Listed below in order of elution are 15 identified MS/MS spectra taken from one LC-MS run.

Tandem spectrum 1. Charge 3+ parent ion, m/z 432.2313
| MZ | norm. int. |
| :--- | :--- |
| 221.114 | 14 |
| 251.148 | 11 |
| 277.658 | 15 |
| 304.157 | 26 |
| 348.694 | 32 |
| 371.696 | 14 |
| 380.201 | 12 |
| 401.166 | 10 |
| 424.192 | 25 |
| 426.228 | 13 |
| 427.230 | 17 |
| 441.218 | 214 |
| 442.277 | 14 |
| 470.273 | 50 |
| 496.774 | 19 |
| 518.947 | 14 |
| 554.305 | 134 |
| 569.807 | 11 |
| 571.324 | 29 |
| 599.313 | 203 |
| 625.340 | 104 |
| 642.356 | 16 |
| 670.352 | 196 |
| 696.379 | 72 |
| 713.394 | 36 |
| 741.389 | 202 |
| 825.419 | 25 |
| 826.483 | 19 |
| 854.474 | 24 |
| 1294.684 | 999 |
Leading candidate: RLAEEAALHER, probability 99%
Cleavages seen: 7 of 10
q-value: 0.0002
Order taken from the database: L2-E4, E10-R11
Ion assignments: 1294.684 = p, 441.218 = y3, 599.313 = b5, 741.389 = b7, 670.352 = b6, 554.305 = y4, 625.340 = y5, 696.379 = y6, 470.273 = b4, 713.394 = a7, 348.694 = y6(2+), 571.324 = a5, 304.157 = y2, 825.419 = y7, 424.192 = y3-NH3, 854.474 = b8, 826.483 = a8, 642.356 = a6, 277.658 = y4(2+), 442.277 = a4, 221.114 = y3(2+), 426.228 = p-H2O(3+), 380.201 = y10(3+), 251.148 = internal-LH, 401.166 = internal-AEEA

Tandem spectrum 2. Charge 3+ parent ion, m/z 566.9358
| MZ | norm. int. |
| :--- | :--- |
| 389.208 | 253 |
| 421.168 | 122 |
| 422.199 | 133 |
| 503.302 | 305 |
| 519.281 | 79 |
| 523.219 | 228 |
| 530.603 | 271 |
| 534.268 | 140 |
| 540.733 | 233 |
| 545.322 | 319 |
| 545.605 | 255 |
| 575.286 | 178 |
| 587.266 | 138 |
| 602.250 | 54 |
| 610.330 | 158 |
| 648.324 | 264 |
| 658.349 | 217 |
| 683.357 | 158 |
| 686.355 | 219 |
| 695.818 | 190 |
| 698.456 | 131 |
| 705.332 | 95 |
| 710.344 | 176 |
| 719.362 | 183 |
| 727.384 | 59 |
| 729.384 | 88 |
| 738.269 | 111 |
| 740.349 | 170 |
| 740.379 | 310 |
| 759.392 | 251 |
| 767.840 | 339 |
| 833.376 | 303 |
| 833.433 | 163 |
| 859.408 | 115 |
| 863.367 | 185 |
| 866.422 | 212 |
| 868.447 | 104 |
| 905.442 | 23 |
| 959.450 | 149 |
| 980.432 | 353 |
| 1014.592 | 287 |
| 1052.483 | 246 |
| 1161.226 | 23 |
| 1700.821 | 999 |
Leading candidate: M(ox)VKEAEEFAEEDKK, probability 90%
Cleavages seen: 5 of 13
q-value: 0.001
Order taken from the database: M1-A5, E11-K14
Ion assignments: 767.840 = b13-H2O(2+), 833.376 = b7, 648.324 = y5, 545.605 = p-CH4SO(3+), 719.362 = y6, 575.286 = b5, 519.281 = y4

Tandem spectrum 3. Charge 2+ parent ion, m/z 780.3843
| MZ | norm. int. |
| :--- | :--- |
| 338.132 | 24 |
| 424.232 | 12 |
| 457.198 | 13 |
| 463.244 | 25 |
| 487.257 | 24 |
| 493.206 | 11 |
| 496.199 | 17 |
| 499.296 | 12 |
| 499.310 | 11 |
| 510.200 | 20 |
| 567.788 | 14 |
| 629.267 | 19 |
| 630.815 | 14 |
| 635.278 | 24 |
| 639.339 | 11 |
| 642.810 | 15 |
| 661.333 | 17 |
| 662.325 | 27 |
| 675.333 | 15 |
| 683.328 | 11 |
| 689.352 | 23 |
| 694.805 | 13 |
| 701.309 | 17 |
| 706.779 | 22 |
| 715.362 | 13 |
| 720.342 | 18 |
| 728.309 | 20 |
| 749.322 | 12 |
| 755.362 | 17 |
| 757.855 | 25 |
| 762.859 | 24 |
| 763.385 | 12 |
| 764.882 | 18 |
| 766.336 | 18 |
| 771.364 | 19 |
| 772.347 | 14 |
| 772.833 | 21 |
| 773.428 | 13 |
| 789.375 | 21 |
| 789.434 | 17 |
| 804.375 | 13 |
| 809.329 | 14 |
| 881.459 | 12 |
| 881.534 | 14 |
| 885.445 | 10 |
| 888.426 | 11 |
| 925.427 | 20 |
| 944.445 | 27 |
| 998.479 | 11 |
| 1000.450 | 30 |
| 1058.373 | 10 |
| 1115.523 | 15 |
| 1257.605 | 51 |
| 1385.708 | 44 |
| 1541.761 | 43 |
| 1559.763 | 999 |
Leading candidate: SSKPENEIDQVGTR, probability 90%
Cleavages seen: 6 of 13
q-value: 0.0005
Order taken from the database: P4-E7, Q10-G12, T13-R14
Ion assignments: 1559.763 = p, 1257.605 = y11, 1385.708 = y12, 1000.450 = b9, 642.810 = b12(2+), 675.333 = y6, 772.347 = b7, 885.445 = b8

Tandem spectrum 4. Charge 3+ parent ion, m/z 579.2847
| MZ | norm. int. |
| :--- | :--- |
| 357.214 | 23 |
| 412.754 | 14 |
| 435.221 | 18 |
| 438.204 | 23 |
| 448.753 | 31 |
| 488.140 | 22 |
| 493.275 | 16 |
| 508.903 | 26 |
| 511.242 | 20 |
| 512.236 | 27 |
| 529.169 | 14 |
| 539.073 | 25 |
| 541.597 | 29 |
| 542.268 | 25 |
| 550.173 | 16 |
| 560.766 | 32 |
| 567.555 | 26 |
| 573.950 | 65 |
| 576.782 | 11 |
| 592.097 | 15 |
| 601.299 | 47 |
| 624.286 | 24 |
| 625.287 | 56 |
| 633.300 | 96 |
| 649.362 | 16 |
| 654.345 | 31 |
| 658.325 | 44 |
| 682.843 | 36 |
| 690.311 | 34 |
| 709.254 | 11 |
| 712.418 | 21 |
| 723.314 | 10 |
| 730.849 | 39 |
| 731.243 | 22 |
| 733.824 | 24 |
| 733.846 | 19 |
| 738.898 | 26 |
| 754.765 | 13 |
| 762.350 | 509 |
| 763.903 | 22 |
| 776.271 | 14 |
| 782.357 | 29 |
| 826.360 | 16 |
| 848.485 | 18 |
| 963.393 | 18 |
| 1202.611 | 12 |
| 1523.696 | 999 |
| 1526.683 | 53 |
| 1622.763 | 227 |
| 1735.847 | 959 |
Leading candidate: IVGSNPEEQQKM(ox)FGR, probability 90%
Cleavages seen: 6 of 14
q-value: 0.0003
Order taken from the database: P6-Q10, K11-R15
Ion assignments: 1523.696 = y13, 1735.847 = p, 762.350 = y13(2+), 1622.763 = y14, 633.300 = y10(2+), 601.299 = y10-CH4SO(2+), 654.345 = y5, 357.214 = b4, 511.242 = y8-H2O(2+), 733.846 = y12(2+)

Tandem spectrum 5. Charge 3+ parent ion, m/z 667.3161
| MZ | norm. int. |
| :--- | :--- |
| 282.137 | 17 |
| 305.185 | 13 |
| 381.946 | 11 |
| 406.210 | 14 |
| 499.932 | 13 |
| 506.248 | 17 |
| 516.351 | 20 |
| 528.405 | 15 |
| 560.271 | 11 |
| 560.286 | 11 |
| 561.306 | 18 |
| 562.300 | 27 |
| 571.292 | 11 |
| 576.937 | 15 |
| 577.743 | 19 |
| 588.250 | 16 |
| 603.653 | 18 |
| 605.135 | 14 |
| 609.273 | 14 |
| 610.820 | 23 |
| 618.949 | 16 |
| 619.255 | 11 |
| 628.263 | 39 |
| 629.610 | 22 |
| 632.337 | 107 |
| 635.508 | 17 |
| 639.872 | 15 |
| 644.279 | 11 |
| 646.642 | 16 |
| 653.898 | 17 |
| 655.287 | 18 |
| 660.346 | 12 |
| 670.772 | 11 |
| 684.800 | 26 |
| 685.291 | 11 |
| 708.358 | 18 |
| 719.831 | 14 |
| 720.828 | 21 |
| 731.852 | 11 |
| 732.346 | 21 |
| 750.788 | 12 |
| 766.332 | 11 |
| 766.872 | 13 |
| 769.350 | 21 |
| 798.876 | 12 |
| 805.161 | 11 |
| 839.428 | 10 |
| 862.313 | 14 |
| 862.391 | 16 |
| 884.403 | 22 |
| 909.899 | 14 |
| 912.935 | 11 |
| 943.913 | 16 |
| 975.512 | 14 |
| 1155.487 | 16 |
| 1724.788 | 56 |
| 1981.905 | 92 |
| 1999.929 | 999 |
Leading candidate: LYEDNM(ox)KDETIAQQASK, probability 90%
Cleavages seen: 8 of 16
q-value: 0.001
Order taken from the database: E3-D8, A15-K17
Ion assignments: 1999.929 = p, 632.337 = y6, 628.263 = b10(2+), 684.800 = b11(2+), 577.743 = b9(2+), 561.306 = y5, 862.391 = y15(2+), 943.913 = y16(2+), 975.512 = y9, 305.185 = y3, 619.255 = b10-H2O(2+), 731.852 = y13-NH3(2+)

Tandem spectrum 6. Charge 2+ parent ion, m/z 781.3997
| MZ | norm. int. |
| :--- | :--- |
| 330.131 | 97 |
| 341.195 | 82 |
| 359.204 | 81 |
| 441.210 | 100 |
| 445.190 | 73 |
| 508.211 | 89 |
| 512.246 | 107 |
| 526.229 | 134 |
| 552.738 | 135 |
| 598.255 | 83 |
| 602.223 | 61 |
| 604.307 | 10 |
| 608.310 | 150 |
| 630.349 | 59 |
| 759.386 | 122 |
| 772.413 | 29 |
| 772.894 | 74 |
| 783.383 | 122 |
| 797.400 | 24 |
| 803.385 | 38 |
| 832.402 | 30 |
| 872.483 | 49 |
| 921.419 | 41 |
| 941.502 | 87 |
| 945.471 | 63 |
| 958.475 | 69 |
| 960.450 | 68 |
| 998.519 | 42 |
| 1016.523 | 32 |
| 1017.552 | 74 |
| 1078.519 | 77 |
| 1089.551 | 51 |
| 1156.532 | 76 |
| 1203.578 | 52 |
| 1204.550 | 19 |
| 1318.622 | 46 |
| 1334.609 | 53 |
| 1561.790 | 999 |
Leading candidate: VKMDSELENQIGAK, probability 90%
Cleavages seen: 5 of 13
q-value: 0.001
Order taken from the database: V1-K2, D4-E6, N9-K14
Ion assignments: 759.386 = y7, 341.195 = b3-H2O, 359.204 = b3, 1156.532 = b10-H2O, 772.894 = p-NH3(2+), 630.349 = y6, 1334.609 = y12, 1203.578 = y11, 872.483 = y8, 803.385 = b7

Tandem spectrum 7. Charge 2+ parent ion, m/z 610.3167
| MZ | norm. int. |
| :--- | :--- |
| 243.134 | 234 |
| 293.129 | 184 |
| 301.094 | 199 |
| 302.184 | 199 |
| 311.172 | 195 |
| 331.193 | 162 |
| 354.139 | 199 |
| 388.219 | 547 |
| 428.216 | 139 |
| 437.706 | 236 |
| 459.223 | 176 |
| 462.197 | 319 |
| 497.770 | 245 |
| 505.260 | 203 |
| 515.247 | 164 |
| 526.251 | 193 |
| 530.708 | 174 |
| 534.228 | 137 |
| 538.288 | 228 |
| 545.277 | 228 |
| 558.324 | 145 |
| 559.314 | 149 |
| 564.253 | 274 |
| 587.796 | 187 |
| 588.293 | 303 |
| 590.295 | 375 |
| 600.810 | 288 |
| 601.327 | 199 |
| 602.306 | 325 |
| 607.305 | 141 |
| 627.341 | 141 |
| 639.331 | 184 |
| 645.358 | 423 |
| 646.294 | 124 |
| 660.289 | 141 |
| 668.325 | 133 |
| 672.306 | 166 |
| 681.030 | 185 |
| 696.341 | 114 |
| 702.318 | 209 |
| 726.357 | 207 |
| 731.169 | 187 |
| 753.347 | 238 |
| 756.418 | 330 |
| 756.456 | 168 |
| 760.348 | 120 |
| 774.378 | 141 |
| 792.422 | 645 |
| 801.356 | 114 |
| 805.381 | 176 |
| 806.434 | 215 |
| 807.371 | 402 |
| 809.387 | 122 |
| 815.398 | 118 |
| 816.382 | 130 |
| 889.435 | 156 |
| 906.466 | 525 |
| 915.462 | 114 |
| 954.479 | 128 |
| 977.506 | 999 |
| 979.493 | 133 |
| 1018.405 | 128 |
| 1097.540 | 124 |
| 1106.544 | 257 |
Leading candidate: IEANFSGLSPGK, probability 99%
Cleavages seen: 7 of 11
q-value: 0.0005
Order taken from the database: G7-L8, S9-K12
Ion assignments: 977.506 = y10, 792.422 = y8, 388.219 = y4, 906.466 = y9, 645.358 = y7, 462.197 = internal-EANF, 1106.544 = y11, 243.134 = b2, 702.318 = b7-NH3, 889.435 = y9-NH3, 558.324 = y6, 627.341 = y7-H2O, 428.216 = b4, 815.398 = b8-NH3

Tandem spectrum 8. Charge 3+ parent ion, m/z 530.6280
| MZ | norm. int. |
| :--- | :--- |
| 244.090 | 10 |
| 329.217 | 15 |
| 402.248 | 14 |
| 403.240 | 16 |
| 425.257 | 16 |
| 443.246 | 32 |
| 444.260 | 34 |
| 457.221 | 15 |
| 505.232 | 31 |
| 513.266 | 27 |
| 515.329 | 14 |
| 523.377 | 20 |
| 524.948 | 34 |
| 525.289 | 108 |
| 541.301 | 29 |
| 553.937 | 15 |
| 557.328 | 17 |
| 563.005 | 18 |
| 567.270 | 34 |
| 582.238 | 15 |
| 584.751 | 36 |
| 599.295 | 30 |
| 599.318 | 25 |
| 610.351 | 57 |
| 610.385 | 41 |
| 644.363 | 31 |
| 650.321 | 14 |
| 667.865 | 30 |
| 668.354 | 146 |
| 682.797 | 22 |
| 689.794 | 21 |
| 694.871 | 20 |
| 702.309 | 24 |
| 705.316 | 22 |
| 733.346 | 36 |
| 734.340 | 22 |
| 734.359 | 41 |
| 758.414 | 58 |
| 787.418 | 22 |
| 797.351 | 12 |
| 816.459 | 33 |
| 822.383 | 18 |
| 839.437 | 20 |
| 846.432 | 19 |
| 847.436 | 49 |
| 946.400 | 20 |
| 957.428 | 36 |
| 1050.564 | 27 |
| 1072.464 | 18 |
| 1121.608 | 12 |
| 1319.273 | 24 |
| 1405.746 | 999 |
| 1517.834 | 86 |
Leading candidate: AIADVAYKNEINLR, probability 99%
Cleavages seen: 8 of 13
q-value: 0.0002
Order taken from the database: A1-I2, V5-A6, Y7-K8, N12-R14
Ion assignments: 1405.746 = y12, 525.289 = y8(2+), 758.414 = y6, 610.351 = y10(2+), 524.948 = p-NH3(3+), 644.363 = y5, 667.865 = y11(2+), 541.301 = b6, 694.871 = y12-NH3(2+), 515.329 = y4, 402.248 = y3

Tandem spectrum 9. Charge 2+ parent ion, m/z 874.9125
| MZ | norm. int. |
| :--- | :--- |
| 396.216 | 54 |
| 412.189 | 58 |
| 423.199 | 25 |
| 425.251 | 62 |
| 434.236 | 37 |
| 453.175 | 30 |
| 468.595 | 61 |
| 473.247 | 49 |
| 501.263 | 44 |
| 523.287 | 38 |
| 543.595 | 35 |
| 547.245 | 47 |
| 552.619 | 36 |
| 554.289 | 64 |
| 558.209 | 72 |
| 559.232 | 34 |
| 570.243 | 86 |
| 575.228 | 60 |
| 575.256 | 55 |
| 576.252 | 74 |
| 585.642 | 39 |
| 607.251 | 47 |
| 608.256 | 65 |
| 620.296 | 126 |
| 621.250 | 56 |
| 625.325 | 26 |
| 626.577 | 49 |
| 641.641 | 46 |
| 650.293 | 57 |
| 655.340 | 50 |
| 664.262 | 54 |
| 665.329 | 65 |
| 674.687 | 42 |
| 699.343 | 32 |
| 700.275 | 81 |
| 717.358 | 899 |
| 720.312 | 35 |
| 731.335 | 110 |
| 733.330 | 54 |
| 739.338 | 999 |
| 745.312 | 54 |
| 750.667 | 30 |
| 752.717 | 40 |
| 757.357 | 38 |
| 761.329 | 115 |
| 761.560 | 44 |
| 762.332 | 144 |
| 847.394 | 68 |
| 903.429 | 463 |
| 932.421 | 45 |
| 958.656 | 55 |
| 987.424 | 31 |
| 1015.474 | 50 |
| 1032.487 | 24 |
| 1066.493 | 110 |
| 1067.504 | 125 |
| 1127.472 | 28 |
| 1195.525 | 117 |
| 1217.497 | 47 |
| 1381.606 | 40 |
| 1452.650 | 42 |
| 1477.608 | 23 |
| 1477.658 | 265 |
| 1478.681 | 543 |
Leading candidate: ASIPGQEYWPEGTASR, probability 90%
Cleavages seen: 7 of 15
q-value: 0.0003
Order taken from the database: A1-I3, P4-Q6, E11-G12, T13-R16
Ion assignments: 739.338 = y13(2+), 717.358 = y7, 903.429 = y8, 1477.658 = y13, 620.296 = y6, 1067.504 = y9 13C, 1195.525 = y10, 1066.493 = y9, 665.329 = b7-H2O, 554.289 = b6, 473.247 = y5-H2O, 607.251 = internal-QEYW, 434.236 = y4, 699.343 = y7-H2O, 1032.487 = b9

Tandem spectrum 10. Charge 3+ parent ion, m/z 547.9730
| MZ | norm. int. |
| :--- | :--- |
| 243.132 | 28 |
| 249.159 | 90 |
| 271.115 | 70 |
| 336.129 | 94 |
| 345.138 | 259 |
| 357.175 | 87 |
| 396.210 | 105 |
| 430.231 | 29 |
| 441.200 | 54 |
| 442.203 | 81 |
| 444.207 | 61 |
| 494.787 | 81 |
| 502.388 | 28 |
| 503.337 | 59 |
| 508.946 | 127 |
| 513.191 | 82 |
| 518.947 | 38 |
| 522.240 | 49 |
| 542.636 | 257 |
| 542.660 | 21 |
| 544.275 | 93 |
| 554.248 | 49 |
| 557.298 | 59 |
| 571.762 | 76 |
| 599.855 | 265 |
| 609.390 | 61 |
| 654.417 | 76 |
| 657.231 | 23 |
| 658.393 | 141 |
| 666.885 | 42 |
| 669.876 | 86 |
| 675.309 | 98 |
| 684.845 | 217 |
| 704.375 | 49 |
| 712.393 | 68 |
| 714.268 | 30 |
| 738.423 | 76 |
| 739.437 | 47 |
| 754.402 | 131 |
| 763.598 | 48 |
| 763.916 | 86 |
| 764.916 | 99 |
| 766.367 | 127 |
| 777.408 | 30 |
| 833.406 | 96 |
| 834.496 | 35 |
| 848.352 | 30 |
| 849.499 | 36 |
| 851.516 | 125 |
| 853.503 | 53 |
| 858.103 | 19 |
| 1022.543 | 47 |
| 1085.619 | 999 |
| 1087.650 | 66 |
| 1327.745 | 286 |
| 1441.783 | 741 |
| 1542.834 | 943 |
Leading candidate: VTNEIPHLEAHLLR, probability 99%
Cleavages seen: 8 of 13
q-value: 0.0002
Order taken from the database: E9-R14
Ion assignments: 1085.619 = y9, 1542.834 = y13, 1441.783 = y12, 1327.745 = y11, 599.855 = y10(2+), 345.138 = internal-TNE, 851.516 = y7, 396.210 = b7(2+), 544.275 = b10-NH3(2+), 357.175 = internal-NEI, 494.787 = y8(2+), 738.423 = y6, 712.393 = y12-H2O(2+), 444.207 = b4, 557.298 = b5, 243.132 = internal-EI

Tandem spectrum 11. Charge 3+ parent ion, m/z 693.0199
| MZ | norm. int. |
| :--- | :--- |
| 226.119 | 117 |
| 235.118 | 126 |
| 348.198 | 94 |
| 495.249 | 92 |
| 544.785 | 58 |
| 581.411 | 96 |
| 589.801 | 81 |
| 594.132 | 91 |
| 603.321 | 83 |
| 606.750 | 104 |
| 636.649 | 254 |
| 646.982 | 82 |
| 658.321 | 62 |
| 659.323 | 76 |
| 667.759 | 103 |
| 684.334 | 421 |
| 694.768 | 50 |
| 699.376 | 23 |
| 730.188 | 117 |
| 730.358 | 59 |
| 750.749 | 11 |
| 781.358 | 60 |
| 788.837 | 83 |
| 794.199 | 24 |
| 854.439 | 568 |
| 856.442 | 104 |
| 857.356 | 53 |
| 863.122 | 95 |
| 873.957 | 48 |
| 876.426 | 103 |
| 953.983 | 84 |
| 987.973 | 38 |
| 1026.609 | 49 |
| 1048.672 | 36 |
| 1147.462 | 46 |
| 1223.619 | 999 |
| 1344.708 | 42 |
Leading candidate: VAPEVSRDPHLFAYSFNK, probability 90%
Cleavages seen: 6 of 17
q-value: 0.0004
Order taken from the database: V1-A2, P3-D8, P9-H10, F12-A13, S15-K18
Ion assignments: 1223.619 = y10, 854.439 = b8, 684.334 = internal-PEVSRD, 235.118 = internal-PH, 876.426 = y7, 495.249 = y4, 953.983 = y16(2+), 658.321 = y5, 544.785 = b10(2+)

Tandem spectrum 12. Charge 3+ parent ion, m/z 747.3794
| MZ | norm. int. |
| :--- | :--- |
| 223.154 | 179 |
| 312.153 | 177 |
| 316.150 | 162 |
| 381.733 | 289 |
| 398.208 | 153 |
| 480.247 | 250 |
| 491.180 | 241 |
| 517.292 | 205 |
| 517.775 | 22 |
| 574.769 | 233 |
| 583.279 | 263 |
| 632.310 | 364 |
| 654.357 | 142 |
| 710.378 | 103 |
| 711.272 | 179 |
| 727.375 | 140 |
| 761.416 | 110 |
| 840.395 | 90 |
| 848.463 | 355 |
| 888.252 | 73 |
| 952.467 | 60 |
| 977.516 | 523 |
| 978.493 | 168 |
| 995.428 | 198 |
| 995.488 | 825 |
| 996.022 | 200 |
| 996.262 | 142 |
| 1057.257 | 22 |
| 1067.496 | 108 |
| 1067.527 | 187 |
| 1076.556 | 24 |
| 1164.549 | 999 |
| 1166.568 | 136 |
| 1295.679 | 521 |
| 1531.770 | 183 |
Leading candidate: HLPVSNISEVPDLEDEYRK, probability 90%
Cleavages seen: 7 of 18
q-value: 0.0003
Order taken from the database: H1-L2, P3-I7, L13-K19
Ion assignments: 1164.549 = y9, 995.488 = y17(2+), 977.516 = b9, 632.310 = y10(2+), 848.463 = b8, 480.247 = b9-H2O(2+), 223.154 = a2, 312.153 = internal-VPD, 316.150 = internal-SEV, 761.416 = b7, 1067.496 = y8, 952.467 = y7, 1076.556 = b10

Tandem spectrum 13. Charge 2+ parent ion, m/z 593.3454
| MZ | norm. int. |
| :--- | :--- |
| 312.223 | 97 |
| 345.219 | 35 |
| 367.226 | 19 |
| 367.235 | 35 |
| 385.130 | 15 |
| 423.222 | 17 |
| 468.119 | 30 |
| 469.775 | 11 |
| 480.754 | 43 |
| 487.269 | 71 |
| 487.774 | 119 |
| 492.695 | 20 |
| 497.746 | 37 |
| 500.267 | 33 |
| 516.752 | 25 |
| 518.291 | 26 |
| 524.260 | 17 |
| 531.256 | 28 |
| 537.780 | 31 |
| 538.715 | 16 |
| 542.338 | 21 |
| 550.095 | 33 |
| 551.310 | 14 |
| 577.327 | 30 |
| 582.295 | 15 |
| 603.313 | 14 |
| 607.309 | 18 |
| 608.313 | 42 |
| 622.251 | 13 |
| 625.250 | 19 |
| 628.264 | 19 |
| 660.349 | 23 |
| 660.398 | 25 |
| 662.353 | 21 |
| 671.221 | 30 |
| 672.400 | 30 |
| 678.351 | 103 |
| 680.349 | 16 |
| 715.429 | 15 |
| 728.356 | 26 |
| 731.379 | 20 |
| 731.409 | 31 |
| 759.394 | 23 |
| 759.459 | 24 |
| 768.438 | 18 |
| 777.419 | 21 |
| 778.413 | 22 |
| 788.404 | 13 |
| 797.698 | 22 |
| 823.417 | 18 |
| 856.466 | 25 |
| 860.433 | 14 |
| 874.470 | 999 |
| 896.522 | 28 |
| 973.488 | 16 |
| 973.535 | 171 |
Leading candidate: VIVPVAPSEFK, probability 99%
Cleavages seen: 6 of 10
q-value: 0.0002
Order taken from the database: V1-I2, P7-S8, E9-K11
Ion assignments: 874.470 = y8, 973.535 = y9, 678.351 = y6, 312.223 = b3, 487.269 = y9(2+), 367.235 = internal-VPVA, 856.466 = y8-H2O, 759.394 = y7-H2O, 777.419 = y7, 607.309 = y5, 423.222 = y3

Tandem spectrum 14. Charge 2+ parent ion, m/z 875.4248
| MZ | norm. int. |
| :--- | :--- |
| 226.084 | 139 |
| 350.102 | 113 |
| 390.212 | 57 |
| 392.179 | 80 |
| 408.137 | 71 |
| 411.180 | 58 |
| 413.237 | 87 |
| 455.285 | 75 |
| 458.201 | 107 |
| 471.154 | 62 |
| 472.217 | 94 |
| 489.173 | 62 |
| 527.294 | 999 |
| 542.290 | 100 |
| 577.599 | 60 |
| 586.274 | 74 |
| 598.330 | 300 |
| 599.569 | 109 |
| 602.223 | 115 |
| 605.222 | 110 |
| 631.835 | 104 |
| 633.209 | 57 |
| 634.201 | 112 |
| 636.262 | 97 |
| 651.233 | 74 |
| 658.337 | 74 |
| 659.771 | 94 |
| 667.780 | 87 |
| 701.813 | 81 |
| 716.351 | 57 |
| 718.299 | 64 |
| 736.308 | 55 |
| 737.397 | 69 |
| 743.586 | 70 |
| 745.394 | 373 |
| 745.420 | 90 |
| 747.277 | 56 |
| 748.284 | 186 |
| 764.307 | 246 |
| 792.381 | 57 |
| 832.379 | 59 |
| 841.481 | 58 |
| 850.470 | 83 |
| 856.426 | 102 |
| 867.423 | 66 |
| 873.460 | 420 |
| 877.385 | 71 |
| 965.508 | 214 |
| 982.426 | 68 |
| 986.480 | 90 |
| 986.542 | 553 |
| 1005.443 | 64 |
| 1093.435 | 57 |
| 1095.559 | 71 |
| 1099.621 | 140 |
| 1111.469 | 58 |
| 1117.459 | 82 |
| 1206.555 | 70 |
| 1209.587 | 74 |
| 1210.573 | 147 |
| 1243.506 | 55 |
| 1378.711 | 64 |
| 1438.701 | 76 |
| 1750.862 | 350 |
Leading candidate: ENEDYILQFAPPSAR, probability 90%
Cleavages seen: 6 of 14
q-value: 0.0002
Order taken from the database: E1-Y5, P11-R15
Ion assignments: 527.294 = y5, 986.542 = y9, 873.460 = y8, 745.394 = y7, 598.330 = y6, 764.307 = b6, 1099.621 = y10, 226.084 = b2-H2O, 634.201 = b5-NH3, 856.426 = y8-NH3, 392.179 = internal-DYI, 651.233 = b5, 408.137 = internal-EDY, 877.385 = b7, 1206.555 = b10-NH3, 1005.443 = b8, 633.209 = b5-H2O, 747.277 = b6-NH3, 736.308 = a6

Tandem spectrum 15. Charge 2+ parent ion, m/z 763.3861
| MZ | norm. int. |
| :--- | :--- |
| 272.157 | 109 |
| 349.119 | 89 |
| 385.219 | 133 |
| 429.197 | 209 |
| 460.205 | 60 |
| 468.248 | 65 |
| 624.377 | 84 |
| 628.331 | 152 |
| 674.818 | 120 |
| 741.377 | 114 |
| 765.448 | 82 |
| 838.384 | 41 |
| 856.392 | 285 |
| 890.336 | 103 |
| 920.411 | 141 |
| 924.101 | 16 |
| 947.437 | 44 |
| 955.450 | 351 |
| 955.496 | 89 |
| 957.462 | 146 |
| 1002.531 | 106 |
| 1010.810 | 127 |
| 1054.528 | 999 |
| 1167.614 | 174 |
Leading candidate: GDSVIVVDNFFTGR, probability 90%
Cleavages seen: 4 of 13
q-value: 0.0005
Order taken from the database: G1-V4, D8-R14
Ion assignments: 1054.528 = y9, 955.450 = y8, 856.392 = y7, 1167.614 = y10, 838.384 = y7-H2O

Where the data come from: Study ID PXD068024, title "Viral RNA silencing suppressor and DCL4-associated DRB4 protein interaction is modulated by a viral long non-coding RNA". Sample species: Nicotiana benthamiana. Agroinfiltrated leaves; biotin 200 µM for 6 h; RIPA lysis, desalting, streptavidin bead enrichment, on-bead trypsin digestion; nanoElute 2 with timsTOF Pro 2, DDA. Anti-Flag immunoprecipitation runs on Q Exactive Plus. Experimental condition: material: leaf; treatment: TurboID-EYFP-p14 (bait); extract: streptavidin enrichment of biotinylated proteins; dose: 200 µM biotin; time: 40 h post-infiltration plus 6 h biotin; method: timsTOF Pro 2, DDA. Proteolysis was carried out with trypsin.